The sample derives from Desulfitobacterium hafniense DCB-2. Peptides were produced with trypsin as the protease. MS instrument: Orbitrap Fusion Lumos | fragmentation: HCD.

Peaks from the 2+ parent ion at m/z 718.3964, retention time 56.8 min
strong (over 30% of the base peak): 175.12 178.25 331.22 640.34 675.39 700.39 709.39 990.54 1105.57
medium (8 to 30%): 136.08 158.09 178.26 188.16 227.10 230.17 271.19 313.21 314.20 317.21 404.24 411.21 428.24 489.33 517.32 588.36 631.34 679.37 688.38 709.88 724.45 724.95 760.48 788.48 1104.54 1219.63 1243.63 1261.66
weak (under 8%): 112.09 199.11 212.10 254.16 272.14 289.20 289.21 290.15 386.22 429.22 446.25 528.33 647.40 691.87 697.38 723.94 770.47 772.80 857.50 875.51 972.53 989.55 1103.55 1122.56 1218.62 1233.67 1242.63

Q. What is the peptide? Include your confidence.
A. [+229.1629]-SSIASISDDRR
Assignment confidence: 99%

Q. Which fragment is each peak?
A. 175.12 (y1), 331.22 (y2), 446.25 (y3), 317.21 (b1), 404.24 (b2), 517.32 (b3), 588.36 (b4), 675.39 (b5), 788.48 (b6), 875.51 (b7), 990.54 (b8), 1105.57 (b9), 1261.66 (b10), 631.34 (b10 2+), 158.09 (y1-NH3), 313.21 (y2-H2O), 314.20 (y2-NH3), 428.24 (y3-H2O), 429.22 (y3-NH3), 770.47 (b6-H2O), 857.50 (b7-H2O), 972.53 (b8-H2O), 289.21 (a1), 489.33 (a3), 647.40 (a5), 760.48 (a6), 1233.67 (a10), 709.39 (precursor-H2O 2+), 709.88 (precursor-NH3 2+), 272.14 (int. DR), 112.09 (imm. R-NH3), 230.17 (tag ion)

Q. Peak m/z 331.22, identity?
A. The peak at m/z 331.22 comes from y2, that is, the last 2 residues (RR), charge 1+.